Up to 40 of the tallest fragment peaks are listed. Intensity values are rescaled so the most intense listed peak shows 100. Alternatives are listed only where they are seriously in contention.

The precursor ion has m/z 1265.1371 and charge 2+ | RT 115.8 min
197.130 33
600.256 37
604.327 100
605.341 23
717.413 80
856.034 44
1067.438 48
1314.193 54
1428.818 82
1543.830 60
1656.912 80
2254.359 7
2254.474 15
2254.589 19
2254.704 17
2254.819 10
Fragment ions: {"604.327": "y5", "717.413": "y6 +L", "1428.818": "y13", "1543.830": "y14 +D", "1656.912": "y15 +L"}
Suggested sequence: NNQGVSDSALDGQ(deam)LDALILSQLEK, probability 0.55

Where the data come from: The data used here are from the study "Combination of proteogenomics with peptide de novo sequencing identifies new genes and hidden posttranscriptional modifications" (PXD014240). organism=Sordaria macrospora. Experimental condition: strain: R19027 (wild type); genotype: wild type; genome: PRJNA391581; material: mycelium; time: 7 days; medium: BMM liquid medium; method: trypsin digestion, pH 8. Proteins were cut into peptides with trypsin.